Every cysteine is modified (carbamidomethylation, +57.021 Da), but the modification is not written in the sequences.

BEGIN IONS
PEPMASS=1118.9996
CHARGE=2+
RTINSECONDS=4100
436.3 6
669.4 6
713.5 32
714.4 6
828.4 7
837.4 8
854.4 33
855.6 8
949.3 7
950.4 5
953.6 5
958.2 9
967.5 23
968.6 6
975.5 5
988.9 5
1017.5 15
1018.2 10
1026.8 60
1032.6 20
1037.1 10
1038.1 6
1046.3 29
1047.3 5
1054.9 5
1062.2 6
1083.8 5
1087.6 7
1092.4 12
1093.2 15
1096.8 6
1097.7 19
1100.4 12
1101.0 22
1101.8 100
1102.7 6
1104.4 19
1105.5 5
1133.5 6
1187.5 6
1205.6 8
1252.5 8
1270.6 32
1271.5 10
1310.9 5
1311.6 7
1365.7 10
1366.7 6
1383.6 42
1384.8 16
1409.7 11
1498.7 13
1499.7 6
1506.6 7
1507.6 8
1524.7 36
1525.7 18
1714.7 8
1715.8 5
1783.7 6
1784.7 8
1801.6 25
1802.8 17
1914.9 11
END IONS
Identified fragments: 1026.8 -> y_18++; 1383.6 -> y_12; 1524.7 -> b_14; 854.4 -> b_8; 713.5 -> y_6; 1270.6 -> y_11; 1046.3 -> b_19++; 1801.6 -> y_16; 967.5 -> b_9; 1032.6 -> y_9; 1104.4 -> b_10; 1525.7 -> b_14 13C; 1802.8 -> y_16 13C; 1384.8 -> y_12 13C; 1017.5 -> y_18-H2O++; 1498.7 -> y_13; 1409.7 -> b_13; 1914.9 -> y_17; 1271.5 -> y_11 13C; 1365.7 -> y_12-H2O; 958.2 -> y_17++; 1205.6 -> b_11; 837.4 -> b_8-NH3; 1784.7 -> y_16-NH3; 1507.6 -> b_14-NH3; 1714.7 -> y_15; 855.6 -> b_8 13C; 1506.6 -> b_14-H2O; 828.4 -> y_7; 1087.6 -> b_10-NH3; 1783.7 -> y_16-H2O; 1499.7 -> y_13 13C; 1187.5 -> b_11-H2O; 436.3 -> b_4; 1133.5 -> y_10; 1062.2 -> y_19++; 968.6 -> b_9 13C; 714.4 -> y_6 13C; 1105.5 -> b_10 13C; 975.5 -> y_8; 988.9 -> b_18++; 1715.8 -> y_15 13C
Proposed peptide: NAHISSEDIHTGFDSSFMNK (0.99)
Modified residues: none
Formula: C95H141N27O34S
Calculated mass: 2235.9855 Da
Bonds covered: 15 of 19
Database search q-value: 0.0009
Source protein: Hsp90 co-chaperone Cdc37 (CDC37, P06101)
Organism: Saccharomyces cerevisiae
Precursor neutral mass: 2235.985 Da

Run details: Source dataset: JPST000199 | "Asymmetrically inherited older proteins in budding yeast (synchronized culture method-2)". Organism(s): Saccharomyces cerevisiae. Recorded for this sample: run type: fraction series; material: mother cells; time: one synchronized cell cycle from virgin G1 cells; fraction: 8. Proteolysis was carried out with trypsin. Source instrument: LTQ Orbitrap. The fragment scans are low resolution (about ±0.5 m/z).